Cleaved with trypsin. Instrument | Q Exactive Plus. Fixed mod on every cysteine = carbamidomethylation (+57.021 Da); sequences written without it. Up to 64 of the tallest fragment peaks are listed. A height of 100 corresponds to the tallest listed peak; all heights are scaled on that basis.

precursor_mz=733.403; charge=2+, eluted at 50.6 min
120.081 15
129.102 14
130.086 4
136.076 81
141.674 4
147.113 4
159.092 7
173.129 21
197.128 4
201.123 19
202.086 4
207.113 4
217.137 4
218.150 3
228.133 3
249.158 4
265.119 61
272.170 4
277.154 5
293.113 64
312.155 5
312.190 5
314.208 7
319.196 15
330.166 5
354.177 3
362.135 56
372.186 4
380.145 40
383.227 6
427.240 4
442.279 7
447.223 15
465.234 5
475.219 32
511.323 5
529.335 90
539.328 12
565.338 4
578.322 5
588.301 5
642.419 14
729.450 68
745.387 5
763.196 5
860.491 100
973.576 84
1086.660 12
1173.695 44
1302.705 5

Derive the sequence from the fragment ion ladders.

Since the precursor at m/z 733.403 has charge 2+, its neutral mass is 1464.791 Da.

Stepping through the y ions from the C-terminus, beginning from water plus a proton (19.018):
y1 147.113: +128.095 = K
y2 218.150: +71.037 = A
y3 319.196: +101.046 = T
y5 529.335: +210.139 = maybe L/I + P; order not shown
y6 642.419: +113.084 = L/I
y7 729.450: +87.031 = S
y8 860.491: +131.041 = M
y9 973.576: +113.085 = L/I
y10 1086.660: +113.084 = L/I
y11 1173.695: +87.035 = S
Last y ion to MH+: 292.10 = maybe E + Y; order not shown

From the N-terminus, the b series, with one proton (1.007) as its origin:
b2 293.113: +292.106 = maybe E + Y; order not shown
b3 380.145: +87.032 = S

Reading, N- to C-terminus: (292.106 Da)SLLMSL(210.139 Da)TAK (unresolved stretches are given as masses). L = Leu or Ile.

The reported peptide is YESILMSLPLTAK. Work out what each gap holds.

YE accounts for the 292.106 gap (calc. 292.106).
PL accounts for the 210.139 gap (calc. 210.137).
The whole peptide comes to 1464.790 Da, against 1464.791 measured.

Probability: 0.99
Assignments: 147.113 is y1, 218.150 is y2, 319.196 is y3, 529.335 is y5, 642.419 is y6, 729.450 is y7, 860.491 is y8, 973.576 is y9, 1086.660 is y10, 1173.695 is y11, 293.113 is b2, 380.145 is b3, 129.102 is y1-H2O, 130.086 is y1-NH3, 201.123 is y2-NH3, 511.323 is y5-H2O, 362.135 is b3-H2O, 475.219 is b4-H2O, 588.301 is b5-H2O, 265.119 is a2, 312.155 is internal ESI-H2O, 312.190 is internal PLT, 314.208 is internal SIL, 330.166 is internal ESI, 383.227 is internal PLTA, 136.076 is imm Y